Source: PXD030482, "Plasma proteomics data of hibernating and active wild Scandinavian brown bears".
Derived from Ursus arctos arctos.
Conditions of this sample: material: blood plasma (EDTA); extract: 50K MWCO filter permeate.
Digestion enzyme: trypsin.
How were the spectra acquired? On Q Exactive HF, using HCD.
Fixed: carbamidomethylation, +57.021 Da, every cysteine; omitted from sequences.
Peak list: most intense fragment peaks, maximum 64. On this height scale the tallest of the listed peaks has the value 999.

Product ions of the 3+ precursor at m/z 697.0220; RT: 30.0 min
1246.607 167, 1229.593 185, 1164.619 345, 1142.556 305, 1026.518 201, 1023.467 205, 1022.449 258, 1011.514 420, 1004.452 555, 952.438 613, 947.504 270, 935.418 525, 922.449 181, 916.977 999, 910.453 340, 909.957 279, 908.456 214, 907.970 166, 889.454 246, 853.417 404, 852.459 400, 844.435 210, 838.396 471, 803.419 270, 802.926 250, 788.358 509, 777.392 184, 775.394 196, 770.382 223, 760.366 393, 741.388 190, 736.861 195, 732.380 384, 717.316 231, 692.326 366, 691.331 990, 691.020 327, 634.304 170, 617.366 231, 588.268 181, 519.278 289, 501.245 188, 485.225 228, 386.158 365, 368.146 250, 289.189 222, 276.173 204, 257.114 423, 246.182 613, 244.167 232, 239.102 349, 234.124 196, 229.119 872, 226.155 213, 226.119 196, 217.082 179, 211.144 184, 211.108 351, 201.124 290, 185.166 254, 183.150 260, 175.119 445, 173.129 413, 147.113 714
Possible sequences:
  (+26)-ETEVLRQEMSKDLEEVK: probable
Modifications: an acetaldehyde adduct on the N-terminus | Calculated mass: 2088.0409 Da | Mass error: +1.6 ppm | Intensity explained: 38% | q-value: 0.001 | Neutral mass: 2088.044 Da
Assigned peaks:
147.113,y1
229.119,a2
239.102,b2-H2O
246.182,y2
257.114,b2
368.146,b3-H2O
386.158,b3
485.225,b4
691.020,precursor-H2O+++
732.380,y6
736.861,b12++
802.926,y13++
852.459,y14++
907.970,y15-H2O++
908.456,y15-NH3++
916.977,y15++
922.449,b15++
947.504,y8
1011.514,b8
1142.556,b9
1229.593,b10